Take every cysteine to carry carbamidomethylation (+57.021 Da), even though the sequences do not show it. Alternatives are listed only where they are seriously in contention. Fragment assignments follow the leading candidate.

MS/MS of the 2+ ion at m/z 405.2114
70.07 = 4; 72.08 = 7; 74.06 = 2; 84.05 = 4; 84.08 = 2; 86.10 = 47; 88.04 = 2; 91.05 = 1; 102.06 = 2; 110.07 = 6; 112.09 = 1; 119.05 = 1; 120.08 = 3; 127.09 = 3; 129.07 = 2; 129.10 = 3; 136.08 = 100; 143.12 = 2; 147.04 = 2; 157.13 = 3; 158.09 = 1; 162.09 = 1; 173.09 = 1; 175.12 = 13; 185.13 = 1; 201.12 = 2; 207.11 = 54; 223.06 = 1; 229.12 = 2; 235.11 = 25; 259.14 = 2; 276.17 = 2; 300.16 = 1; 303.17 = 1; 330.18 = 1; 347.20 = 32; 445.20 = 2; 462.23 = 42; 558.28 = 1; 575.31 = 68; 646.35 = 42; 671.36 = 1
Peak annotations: imm T (74.06); imm L/I (86.10); imm D (88.04); imm R-NH3 (112.09); imm Y (136.08); int. AI-CO (157.13); y1-NH3 (158.09); int. AT (173.09); y1 (175.12); int. AI (185.13); int. ID-CO (201.12); a2 (207.11); int. ID (229.12); b2 (235.11); y2-NH3 (259.14); y2 (276.17); int. AID (300.16); y3 (347.20); b4-H2O (445.20); y4 (462.23); y5 (575.31); y6 (646.35)
Interpretation: YAIDATR, secure
Precursor error: +0.4 ppm
Matched intensity: 90%
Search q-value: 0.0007
Precursor neutral mass: 808.408 Da

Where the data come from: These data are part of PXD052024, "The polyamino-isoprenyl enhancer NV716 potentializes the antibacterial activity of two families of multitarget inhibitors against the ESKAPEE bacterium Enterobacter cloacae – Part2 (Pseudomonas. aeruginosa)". The sample is from Pseudomonas aeruginosa BWHPSA046. The proteins underwent trypsin digestion. Data were collected on Q Exactive Plus. Where isotope peaks gave a fragment's charge, it was converted to its singly charged m/z.